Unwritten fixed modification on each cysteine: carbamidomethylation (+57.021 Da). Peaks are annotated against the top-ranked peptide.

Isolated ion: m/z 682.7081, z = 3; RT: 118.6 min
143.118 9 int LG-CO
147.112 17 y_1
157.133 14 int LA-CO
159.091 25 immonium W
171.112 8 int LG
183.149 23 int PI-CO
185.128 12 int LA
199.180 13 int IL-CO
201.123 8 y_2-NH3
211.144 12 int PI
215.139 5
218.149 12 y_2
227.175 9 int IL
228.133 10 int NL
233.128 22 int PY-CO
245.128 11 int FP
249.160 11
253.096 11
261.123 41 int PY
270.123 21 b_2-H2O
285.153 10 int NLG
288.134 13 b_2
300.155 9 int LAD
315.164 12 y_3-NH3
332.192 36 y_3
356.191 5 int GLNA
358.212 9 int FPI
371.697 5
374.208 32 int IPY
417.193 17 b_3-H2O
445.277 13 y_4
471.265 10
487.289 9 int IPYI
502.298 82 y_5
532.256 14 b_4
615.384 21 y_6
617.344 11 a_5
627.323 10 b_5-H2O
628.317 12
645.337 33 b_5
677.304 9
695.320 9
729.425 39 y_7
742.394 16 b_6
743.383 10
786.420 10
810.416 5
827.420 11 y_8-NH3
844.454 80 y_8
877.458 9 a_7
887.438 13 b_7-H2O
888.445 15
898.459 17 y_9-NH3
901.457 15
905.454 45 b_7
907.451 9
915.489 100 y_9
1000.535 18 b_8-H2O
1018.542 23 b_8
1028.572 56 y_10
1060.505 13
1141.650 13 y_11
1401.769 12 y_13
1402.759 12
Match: WTFPIPYILADNLGLNAK
Probability: 0.99
Competing matches: none found
Mods: none
Formula: C99H148N22O25
Calculated monoisotopic mass: 2045.0986 Da
Error: +1.9 ppm
Matched intensity: 87%
Protein match: Meprin A subunit alpha (MEP1A, Q16819)
Organism: Homo sapiens

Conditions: Digestion was done with trypsin.